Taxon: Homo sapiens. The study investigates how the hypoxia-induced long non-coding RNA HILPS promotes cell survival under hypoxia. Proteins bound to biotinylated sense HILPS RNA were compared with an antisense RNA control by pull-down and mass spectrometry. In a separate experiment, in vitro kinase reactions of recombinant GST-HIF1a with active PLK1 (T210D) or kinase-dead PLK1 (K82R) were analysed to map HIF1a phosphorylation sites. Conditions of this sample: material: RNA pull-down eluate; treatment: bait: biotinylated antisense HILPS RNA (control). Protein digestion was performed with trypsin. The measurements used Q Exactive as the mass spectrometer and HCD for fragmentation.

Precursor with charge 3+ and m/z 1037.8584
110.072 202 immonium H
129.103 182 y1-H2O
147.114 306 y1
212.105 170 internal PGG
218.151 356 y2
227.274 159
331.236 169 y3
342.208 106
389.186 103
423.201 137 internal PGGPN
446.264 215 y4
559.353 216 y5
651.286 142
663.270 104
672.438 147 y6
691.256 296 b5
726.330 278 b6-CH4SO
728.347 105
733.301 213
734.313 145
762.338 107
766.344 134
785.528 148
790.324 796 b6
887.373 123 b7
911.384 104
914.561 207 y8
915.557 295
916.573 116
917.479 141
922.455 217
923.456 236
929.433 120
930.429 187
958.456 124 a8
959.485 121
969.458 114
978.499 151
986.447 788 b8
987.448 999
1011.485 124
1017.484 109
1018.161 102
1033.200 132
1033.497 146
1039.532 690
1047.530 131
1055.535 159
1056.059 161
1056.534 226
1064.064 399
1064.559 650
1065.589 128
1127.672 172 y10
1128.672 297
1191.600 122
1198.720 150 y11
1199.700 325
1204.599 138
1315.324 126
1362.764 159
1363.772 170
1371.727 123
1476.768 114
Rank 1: M[+15.9949]ADH[+57.0215]YVPVPGGPNNNNYANVELILDIAK
Estimated confidence: 0.20
Not ruled out: M[+15.9949]AD[+57.0215]HYVPVPGGPNNNNYANVELILDIAK, 0.10
Precursor neutral mass: 3110.553 Da